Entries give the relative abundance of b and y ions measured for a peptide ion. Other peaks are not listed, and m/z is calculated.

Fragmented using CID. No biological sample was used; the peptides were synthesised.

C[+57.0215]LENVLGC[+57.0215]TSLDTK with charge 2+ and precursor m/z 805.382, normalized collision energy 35
248.160 50 y2
274.122 50 b2
363.187 110 y3
403.165 80 b3
476.271 70 y4
517.208 50 b4
563.304 90 y5
604.303 110 y11^2
616.276 509 b5
664.351 150 y6
668.824 20 y12^2
725.366 10 y13^2
729.360 360 b6
786.381 70 b7
824.382 160 y7
881.403 929 y8
946.412 40 b8
994.487 999 y9
1047.460 50 b9
1093.556 130 y10
1134.492 40 b10
1207.599 160 y11
1247.576 100 b11
1336.641 140 y12
1362.603 150 b12
1463.651 30 b13

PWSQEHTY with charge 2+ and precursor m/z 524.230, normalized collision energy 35
182.081 240 y1
283.129 280 y2
284.139 609 b2
371.171 60 b3
382.664 20 y6^2
383.169 200 b6^2
420.188 110 y3
433.693 909 b7^2
475.704 40 y7^2
499.230 50 b4
549.230 40 y4
628.273 80 b5
677.289 60 y5
764.321 999 y6
765.331 649 b6
866.379 60 b7
950.400 190 y7

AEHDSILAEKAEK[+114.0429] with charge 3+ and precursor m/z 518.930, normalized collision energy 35
201.087 60 b2
261.156 320 y1
295.169 20 y4^2
327.148 20 b6^2
338.146 100 b3
359.690 40 y5^2
383.690 150 b7^2
390.198 40 y2
395.209 230 y6^2
419.209 70 b8^2
451.751 470 y7^2
453.173 100 b4
461.235 140 y3
483.730 80 b9^2
508.293 20 y8^2
540.205 40 b5
547.777 80 b10^2
551.809 30 y9^2
583.296 140 b11^2
589.330 160 y4
609.322 70 y10^2
647.817 999 b12^2
653.289 460 b6
677.852 370 y11^2
718.373 300 y5
742.373 20 y12^2
766.373 250 b7
789.410 450 y6
837.410 90 b8
902.494 60 y7
966.453 100 b9
1094.548 10 b10

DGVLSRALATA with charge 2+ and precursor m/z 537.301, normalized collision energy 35
173.056 76 b2
191.103 139 y2
262.140 215 y3
272.124 139 b3
375.224 38 y4
385.208 76 b4
401.743 63 y8^2
406.735 25 b8^2
442.253 126 b9^2
446.261 63 y5
451.277 25 y9^2
472.240 51 b5
479.788 51 y10^2
492.777 999 b10^2
602.362 38 y6
628.341 76 b6
689.394 164 y7
699.378 114 b7
802.478 278 y8
812.462 860 b8
883.500 519 b9

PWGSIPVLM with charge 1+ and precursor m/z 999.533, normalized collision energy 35
284.139 75 b2
341.161 400 b3
428.193 225 b4
459.264 999 y4
541.277 824 b5
572.348 112 y5
638.330 62 b6
716.401 75 y7
737.398 350 b7
850.482 687 b8
902.480 50 y8

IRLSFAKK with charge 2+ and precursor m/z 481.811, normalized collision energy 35
147.113 110 y1
270.192 30 b2
275.208 40 y2
346.245 10 y3
408.758 40 b7^2
425.269 20 y7^2
470.309 40 b4
580.345 10 y5
617.377 110 b5
688.414 569 b6
693.429 50 y6
816.509 999 b7

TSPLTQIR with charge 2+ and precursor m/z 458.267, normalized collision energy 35
175.119 40 y1
189.087 40 b2
288.203 20 y2
364.227 999 y6^2
399.224 10 b4
416.262 10 y3
517.309 30 y4
727.446 110 y6
741.414 10 b7

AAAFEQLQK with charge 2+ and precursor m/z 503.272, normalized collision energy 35
143.081 31 b2
147.113 62 y1
214.119 270 b3
258.661 114 y4^2
275.171 146 y2
361.187 198 b4
388.255 135 y3
396.716 73 y6^2
432.235 999 y7^2
467.753 208 y8^2
490.230 156 b5
516.314 281 y4
618.288 104 b6
645.357 843 y5
731.372 250 b7
792.425 853 y6
859.431 583 b8
863.462 833 y7

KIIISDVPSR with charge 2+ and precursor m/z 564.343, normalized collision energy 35
175.119 10 y1
242.186 80 b2
355.270 130 b3
359.204 170 y3
458.272 749 y4
468.354 200 b4
500.295 20 y9^2
555.386 120 b5
573.299 140 y5
660.331 629 y6
670.413 430 b6
769.482 110 b7
773.415 649 y7
886.499 999 y8
953.567 20 b9
999.583 430 y9

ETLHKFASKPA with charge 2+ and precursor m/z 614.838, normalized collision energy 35
187.108 483 y2
231.098 32 b2
305.171 32 b5^2
315.203 129 y3
402.235 113 y4
443.251 193 y8^2
457.740 32 b8^2
473.272 81 y5
481.241 193 b4
499.793 548 y9^2
521.788 983 b9^2
550.317 354 y10^2
570.314 660 b10^2
609.336 64 b5
620.340 32 y6
748.435 403 y7
756.404 81 b6
827.441 81 b7
885.494 145 y8
914.473 64 b8
1042.568 999 b9

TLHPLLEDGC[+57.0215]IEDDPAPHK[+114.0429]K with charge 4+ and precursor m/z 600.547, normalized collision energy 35
312.185 40 y4^2
338.213 20 b6^2
352.198 20 b3
389.251 10 y2
396.230 380 y6^2
402.734 40 b7^2
421.882 130 y10^3
453.743 60 y7^2
460.248 40 b8^2
475.226 70 y11^3
488.759 80 b9^2
494.233 60 y12^3
511.257 150 y8^2
526.310 20 y3
532.575 70 y13^3
562.335 60 b5
568.774 150 b10^2
575.778 999 y9^2
613.284 10 y15^3
623.362 50 y4
625.316 190 b11^2
632.320 669 y10^2
675.419 70 b6
683.330 30 y17^3
689.837 70 b12^2
712.335 80 y11^2
729.016 50 y18^3
740.846 60 y12^2
747.351 30 b13^2
751.692 10 b19^3
791.452 30 y6
798.360 100 y13^2
804.461 180 b7
862.881 30 y14^2
919.488 30 b8
976.510 20 b9
1136.541 40 b10

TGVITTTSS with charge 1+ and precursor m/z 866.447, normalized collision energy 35
258.145 40 b3
371.229 80 b4
395.177 20 y4
472.277 280 b5
496.225 420 y5
573.324 519 b6
609.309 240 y6
674.372 739 b7
708.377 220 y7
761.404 999 b8

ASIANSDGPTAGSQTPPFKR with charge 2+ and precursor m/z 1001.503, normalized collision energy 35
303.214 10 y2
343.198 30 b4
450.282 10 y3
457.241 20 b5
544.273 30 b6
547.335 60 y4
595.320 10 y11^2
643.846 40 y12^2
644.388 739 y5
659.299 150 b7
672.357 390 y13^2
716.321 20 b8
729.870 30 y14^2
745.436 170 y6
773.386 60 y15^2
813.374 30 b9
830.408 100 y16^2
865.926 210 y17^2
873.494 100 y7
914.421 30 b10
922.469 110 y18^2
960.526 110 y8
965.984 60 y19^2
985.458 70 b11
1017.548 320 y9
1042.480 10 b12
1088.585 130 y10
1129.512 20 b13
1189.632 30 y11
1257.571 30 b14
1286.685 150 y12
1343.707 999 y13
1358.618 110 b15
1458.734 80 y14
1545.766 70 y15
1659.808 50 y16
1730.846 20 y17
1827.887 30 b19

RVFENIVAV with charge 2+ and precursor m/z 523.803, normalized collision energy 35
189.123 110 y2
288.192 40 y3
380.211 30 b6^2
429.745 300 b7^2
465.264 999 b8^2
515.319 120 y5
759.415 100 b6
858.483 330 b7
929.520 100 b8